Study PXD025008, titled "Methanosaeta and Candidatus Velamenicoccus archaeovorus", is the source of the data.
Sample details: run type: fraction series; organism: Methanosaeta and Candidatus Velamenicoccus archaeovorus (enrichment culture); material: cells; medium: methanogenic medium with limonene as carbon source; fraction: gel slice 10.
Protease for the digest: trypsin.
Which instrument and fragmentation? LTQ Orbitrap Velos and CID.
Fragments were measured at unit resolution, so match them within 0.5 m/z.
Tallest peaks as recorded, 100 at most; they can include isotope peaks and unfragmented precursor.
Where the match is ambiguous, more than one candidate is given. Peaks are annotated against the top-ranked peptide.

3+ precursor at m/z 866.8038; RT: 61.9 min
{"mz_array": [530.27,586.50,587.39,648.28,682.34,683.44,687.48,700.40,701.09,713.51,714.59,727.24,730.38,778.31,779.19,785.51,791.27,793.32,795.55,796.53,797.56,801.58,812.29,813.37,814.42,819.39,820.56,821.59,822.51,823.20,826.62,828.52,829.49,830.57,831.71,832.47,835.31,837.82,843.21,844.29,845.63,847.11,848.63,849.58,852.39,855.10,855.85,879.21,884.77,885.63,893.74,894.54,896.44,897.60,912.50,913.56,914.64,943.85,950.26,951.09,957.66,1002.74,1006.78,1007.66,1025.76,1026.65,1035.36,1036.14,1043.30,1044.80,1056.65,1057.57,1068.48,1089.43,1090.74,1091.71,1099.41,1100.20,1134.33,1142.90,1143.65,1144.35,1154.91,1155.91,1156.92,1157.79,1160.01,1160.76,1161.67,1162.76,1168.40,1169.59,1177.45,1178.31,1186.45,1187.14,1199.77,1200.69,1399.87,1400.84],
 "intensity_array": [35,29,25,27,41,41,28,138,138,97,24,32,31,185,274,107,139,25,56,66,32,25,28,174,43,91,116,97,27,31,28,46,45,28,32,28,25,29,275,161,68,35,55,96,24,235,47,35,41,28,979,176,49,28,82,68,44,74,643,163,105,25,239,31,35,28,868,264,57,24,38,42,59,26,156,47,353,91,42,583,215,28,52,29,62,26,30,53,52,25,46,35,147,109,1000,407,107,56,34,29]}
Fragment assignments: b5 (530.27), b7 or y12^2 (700.40), y6 or b13-H2O^2 (713.51), y13^2 (778.31), y21^3 (791.27), b8 (813.37), b8 iso1 (814.42), y14^2 (843.21), y15^2 (893.74), y16^2 (950.26), y8 (957.66), y17^2 (1006.78), y18^2 (1035.36), y9 (1056.65), y19^2 (1099.41), y20^2 (1142.90), y21^2 (1186.45), b11 (1199.77), b11 iso1 (1200.69)
Assignment: NLSSQGLITERPM(ox)VVIMPLNEIK
Posterior probability: 99%
Modified residues: oxidation on M13
Chemical formula: C113H196N30O35S2
Residues the ladder does not order: N1-L2, P12-V14, I16-K23